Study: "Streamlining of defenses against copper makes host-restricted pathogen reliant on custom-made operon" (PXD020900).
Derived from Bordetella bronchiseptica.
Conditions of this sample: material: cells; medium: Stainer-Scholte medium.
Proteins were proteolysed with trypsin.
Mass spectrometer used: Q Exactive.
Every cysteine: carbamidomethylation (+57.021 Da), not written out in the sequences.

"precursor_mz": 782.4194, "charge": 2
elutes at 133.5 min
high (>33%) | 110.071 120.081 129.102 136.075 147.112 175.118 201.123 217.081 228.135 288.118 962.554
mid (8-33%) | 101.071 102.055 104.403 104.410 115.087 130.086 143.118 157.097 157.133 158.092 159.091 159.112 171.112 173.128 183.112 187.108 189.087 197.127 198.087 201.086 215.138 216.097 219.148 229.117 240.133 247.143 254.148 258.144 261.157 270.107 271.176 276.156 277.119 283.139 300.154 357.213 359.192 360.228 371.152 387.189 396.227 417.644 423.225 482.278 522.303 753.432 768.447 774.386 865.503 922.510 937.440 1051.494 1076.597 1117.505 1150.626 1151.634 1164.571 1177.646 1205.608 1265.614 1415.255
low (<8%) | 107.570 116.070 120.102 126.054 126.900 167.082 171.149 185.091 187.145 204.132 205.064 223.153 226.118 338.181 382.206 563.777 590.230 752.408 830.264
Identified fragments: {"102.055": "immonium E", "110.071": "immonium H", "120.081": "immonium F", "158.092": "y(1)-17", "175.118": "y(1)", "189.087": "a(2)", "217.081": "b(2)", "270.107": "b(3)-18", "271.176": "y(2)-17", "288.118": "b(3)", "300.154": "internal EAV", "359.192": "a(4)", "387.189": "b(4)", "768.447": "y(6)", "865.503": "y(7)", "962.554": "y(8)", "1076.597": "y(9)", "1177.646": "y(10)"}
Candidate: SEAVTNPPPFVHLR - 0.99
Chemical formula: C71H110N20O20
Error: +2.4 ppm
Explained intensity: 34%
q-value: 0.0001
Source protein: DNA polymerase III subunit alpha (L490_3254, A0ABR4RHB4)
Protein positions: 30-43
Probable second peptide in the scan: VGAATLNYHDVFTR, 2+, precursor 782.40. Ions: b(2) 157.097, b(3) 228.135, y(4) 522.303, y(6) 774.386, y(8) 1051.494, y(9) 1164.571